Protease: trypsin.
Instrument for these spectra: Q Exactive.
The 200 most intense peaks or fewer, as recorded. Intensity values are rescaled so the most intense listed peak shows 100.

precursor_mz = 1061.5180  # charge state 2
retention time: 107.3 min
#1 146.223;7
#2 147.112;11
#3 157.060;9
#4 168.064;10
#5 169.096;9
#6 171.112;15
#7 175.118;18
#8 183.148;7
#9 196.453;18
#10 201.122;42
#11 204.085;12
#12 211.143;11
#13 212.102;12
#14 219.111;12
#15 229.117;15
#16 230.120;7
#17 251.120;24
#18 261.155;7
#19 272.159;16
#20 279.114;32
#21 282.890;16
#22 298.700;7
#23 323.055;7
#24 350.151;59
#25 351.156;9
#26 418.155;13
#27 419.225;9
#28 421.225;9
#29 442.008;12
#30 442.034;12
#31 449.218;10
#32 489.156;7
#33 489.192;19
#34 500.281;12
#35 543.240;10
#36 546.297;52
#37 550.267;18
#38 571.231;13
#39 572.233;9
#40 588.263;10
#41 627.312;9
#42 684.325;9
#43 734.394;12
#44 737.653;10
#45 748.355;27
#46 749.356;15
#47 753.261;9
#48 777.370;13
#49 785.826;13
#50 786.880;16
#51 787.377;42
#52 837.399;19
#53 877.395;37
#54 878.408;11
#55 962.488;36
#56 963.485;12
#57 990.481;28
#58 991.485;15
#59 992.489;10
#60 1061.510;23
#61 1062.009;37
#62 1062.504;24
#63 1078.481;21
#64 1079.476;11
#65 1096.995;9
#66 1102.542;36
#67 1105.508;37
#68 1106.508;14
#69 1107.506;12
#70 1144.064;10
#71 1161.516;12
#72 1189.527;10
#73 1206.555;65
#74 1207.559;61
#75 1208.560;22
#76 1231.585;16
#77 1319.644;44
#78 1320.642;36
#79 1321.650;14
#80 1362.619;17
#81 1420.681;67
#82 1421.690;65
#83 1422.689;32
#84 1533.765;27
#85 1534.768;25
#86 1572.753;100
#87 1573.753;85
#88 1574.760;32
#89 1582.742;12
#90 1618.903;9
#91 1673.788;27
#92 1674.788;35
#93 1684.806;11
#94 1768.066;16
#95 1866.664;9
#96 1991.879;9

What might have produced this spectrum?
1. MFAVTPLMEPVERDEETK | very high, 98%

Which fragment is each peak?
ion	m/z
y1	147.112
a2	251.120
int. AVT	272.159
b2	279.114
b3	350.151
b3 isotope	351.156
int. FAVT	419.225
a4	421.225
b4	449.218
b5	550.267
y6	777.370
y13(2+)	786.880
y14(2+)	837.399
p(2+)	1061.510
p(2+) isotope	1062.009
p(2+) 2nd isotope	1062.504
y9	1102.542
y10	1231.585
y11	1362.619
y13	1572.753
y13 isotope	1573.753
y13 2nd isotope	1574.760
y14	1673.788
y14 isotope	1674.788
Likely co-fragmented peptide: VASSNELTLTDIESDGLSNR [z=2] - b2 171.112, y1 175.118, y5 546.297, b6 588.263, y7 748.355, y8 877.395, y9 990.481, y10 1105.508, y11 1206.555, y12 1319.644, y13 1420.681, y14 1533.765